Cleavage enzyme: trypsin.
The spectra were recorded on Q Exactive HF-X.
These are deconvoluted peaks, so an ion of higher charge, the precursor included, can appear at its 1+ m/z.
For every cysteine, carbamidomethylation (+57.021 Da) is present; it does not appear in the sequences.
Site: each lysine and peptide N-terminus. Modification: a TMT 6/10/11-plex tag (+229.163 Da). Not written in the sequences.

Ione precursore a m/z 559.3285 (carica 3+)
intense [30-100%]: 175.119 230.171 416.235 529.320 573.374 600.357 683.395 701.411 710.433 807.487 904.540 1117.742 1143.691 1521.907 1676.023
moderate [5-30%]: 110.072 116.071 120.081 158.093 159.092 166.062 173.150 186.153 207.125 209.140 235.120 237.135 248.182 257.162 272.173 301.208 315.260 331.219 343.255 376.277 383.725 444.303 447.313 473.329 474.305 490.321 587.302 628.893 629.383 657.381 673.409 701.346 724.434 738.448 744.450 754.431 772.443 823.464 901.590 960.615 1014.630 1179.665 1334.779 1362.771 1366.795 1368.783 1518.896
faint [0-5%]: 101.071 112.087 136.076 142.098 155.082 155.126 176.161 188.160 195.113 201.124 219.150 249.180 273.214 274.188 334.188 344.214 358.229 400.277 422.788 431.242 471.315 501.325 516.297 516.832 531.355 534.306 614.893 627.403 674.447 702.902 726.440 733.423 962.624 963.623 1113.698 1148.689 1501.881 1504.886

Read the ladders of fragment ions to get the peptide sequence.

From precursor m/z 559.3285 and charge 3+, the neutral mass comes to 1674.964 Da.

The y-ion series, read from the C-terminus, with a start of 19.018 (water plus a proton):
y1 175.119: +156.101 = R
y2 274.188: +99.069 = V
y4 474.305: +200.117 = a mass that would fit L/I + S, or T + V
y5 573.374: +99.069 = V
y6 710.433: +137.059 = H
y7 807.487: +97.054 = P
y8 904.540: +97.053 = P
Subtract the last y ion from the whole peptide (MH+): 771.43 = a gap of unknown composition

b series (read from the N-terminus; start 1.007, a proton):
b1 301.208: +300.201 = A with the terminal +229.16
b2 416.235: +115.027 = D
b3 529.320: +113.085 = L/I
b4 600.357: +71.037 = A
b5 701.411: +101.054 = T
b6 772.443: +71.032 = A

Putting the steps together: ADLATAPPHV[gap 200.117]VR. This is not a full sequence. Read L as L or I.

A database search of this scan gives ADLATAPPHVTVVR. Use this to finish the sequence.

TV accounts for the 200.117 gap (calc. 200.116).
Whole peptide: calculated 1674.962 Da, measured 1674.964.

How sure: firm
Fragment matches: 110.072 immonium H | 112.087 immonium R-NH3 | 158.093 y1-NH3 | 175.119 y1 | 195.113 int. PP | 201.124 int. VT | 207.125 int. PH-CO | 209.140 int. HV-CO | 230.171 tag ion | 235.120 int. PH | 237.135 int. HV | 257.162 y2-NH3 | 273.214 a1 | 274.188 y2 | 301.208 b1 | 334.188 int. PHV | 416.235 b2 | 431.242 int. PPHV | 474.305 y4 | 501.325 a3 | 529.320 b3 | 534.306 int. PHVTV | 573.374 y5 | 600.357 b4 | 673.409 a5 | 683.395 b5-H2O | 701.411 b5 | 710.433 y6 | 744.450 a6 | 754.431 b6-H2O | 772.443 b6 | 807.487 y7 | 904.540 y8